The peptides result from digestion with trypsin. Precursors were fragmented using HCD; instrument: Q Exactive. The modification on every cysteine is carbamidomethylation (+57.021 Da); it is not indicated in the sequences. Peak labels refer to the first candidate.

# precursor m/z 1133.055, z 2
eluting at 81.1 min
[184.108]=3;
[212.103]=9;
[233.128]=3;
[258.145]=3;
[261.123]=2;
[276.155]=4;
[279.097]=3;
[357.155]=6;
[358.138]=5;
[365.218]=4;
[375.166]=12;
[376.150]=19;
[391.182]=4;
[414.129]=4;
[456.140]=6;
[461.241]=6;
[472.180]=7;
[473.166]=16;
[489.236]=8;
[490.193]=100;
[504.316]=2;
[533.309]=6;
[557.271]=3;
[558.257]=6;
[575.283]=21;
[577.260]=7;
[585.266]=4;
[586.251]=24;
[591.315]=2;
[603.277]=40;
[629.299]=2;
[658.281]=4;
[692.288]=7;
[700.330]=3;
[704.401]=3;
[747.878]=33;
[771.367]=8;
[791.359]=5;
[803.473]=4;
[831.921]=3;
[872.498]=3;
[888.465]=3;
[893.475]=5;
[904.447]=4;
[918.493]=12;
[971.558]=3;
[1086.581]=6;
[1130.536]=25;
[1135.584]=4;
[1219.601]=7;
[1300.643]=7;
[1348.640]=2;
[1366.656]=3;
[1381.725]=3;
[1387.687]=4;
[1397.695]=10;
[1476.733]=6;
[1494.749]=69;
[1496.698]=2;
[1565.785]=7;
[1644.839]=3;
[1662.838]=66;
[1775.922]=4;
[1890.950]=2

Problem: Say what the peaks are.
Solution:
y2+ +EK: 276.16
y3+ +D: 391.18
y4+ +W: 577.26
y5+ +D: 692.29
y6+ +V: 791.36
y7+ +I: 904.45
y9+ +PE: 1130.54
y11+ +GL: 1300.64
y12+ +P: 1397.70
y13+ +P: 1494.75
y13++: 747.88
y14+ +A: 1565.79
y15+ +P: 1662.84
y15++: 831.92
y16+ +I: 1775.92
y16++: 888.47
y17+ +D: 1890.95
b2+ +NP: 212.10
b3+ +Y: 375.17
b4+ +D: 490.19
b5+ +I: 603.28
b6+ +P: 700.33
b7+ +A: 771.37
b11+: 1135.58
y2-H2O+: 258.15
y13-H2O+: 1476.73
y15-H2O+: 1644.84
b3-H2O+: 357.16
b3-NH3+: 358.14
b4-H2O+: 472.18
b4-NH3+: 473.17
b5-H2O+: 585.27
b5-NH3+: 586.25
a2+: 184.11
a5+: 575.28
PY-CO internal: 233.13
PY internal: 261.12
YD internal: 279.10
PPGL internal: 365.22
PYD internal: 376.15
PYDI internal: 489.24
PAPPGL internal: 533.31
PPGLPE internal: 591.32

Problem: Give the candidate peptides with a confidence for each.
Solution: NPYDIPAPPGLPEIVDWDEK
Probability: 99%

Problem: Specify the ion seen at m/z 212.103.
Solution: Identity of m/z 212.103: b2+ - the first 2 residues (NP), charge 1+.

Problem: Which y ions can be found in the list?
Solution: y2, y3, y4, y5, y6, y7, y9, y11, y12, y13, y14, y15, y16 and y17.